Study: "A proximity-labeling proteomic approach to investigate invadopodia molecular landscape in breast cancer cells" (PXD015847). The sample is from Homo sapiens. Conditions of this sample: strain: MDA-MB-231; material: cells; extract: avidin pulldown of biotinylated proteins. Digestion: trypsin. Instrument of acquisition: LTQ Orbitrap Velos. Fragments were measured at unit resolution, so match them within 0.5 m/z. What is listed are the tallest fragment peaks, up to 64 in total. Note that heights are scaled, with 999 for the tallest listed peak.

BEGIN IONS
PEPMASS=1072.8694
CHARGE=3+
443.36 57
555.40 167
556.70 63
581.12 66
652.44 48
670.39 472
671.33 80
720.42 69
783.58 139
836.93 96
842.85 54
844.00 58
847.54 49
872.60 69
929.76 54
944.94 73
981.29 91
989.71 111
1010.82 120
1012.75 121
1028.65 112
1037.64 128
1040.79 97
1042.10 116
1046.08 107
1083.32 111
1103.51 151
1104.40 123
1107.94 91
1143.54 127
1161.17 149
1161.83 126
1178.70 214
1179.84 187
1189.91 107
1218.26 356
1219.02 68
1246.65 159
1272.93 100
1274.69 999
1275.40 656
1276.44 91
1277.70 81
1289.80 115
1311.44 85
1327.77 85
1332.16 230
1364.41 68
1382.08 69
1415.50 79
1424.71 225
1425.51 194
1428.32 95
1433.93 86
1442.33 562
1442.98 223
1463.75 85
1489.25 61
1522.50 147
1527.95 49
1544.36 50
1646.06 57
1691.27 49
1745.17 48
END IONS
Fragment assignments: 555.40 y4, 670.39 y5, 783.58 y6, 1327.77 y11, 1527.95 y13, 1311.44 y24++, 1107.94 b11, 1178.70 b12, 1103.51 b22++, 1161.17 b23++, 1332.16 b26++, 652.44 y5-H2O, 1415.50 y26-H2O++, 671.33 y5 isotope, 1179.84 b12 isotope
Sequence: [+57.0215]-IAGAPEPLTVTAPSLTIAENMADLIDGYC[+57.0215]R [25%]; else IAGAPE[+57.0215]PLTVTAPSLTIAENMADLIDGYC[+57.0215]R [10%]
Measured neutral mass: 3215.586 Da